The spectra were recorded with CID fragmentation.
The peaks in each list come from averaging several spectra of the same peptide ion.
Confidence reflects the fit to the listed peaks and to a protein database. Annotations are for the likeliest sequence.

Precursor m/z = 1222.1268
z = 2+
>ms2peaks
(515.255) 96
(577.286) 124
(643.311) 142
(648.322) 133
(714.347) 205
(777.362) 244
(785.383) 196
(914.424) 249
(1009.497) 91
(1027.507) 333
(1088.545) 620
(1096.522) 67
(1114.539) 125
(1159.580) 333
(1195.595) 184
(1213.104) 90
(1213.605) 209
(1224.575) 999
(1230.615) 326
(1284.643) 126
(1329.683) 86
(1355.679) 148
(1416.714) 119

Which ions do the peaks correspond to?
577.286 y5, 648.322 y6, 777.362 y7, 1088.545 y10, 1159.580 y11, 1230.615 y12, 1329.683 y13, 1416.714 y14, 515.255 b4, 643.311 b5, 714.347 b6, 785.383 b7, 914.424 b8, 1027.507 b9, 1114.539 b10, 1213.605 b11, 1284.643 b12, 1355.679 b13, 1009.497 b9-H2O, 1096.522 b10-H2O, 1195.595 b11-H2O, 1213.104 p-H2O^2+

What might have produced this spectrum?
- WTVQQAAELSVAAPTIEASLDSR (very high)

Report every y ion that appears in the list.
y5, y6, y7, y10, y11, y12, y13 and y14.

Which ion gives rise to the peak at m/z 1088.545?
The ion observed at m/z 1088.545 is y10. It represents the last 10 residues (PTIEASLDSR), charge 1+.

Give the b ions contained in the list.
b4, b5, b6, b7, b8, b9, b10, b11, b12 and b13.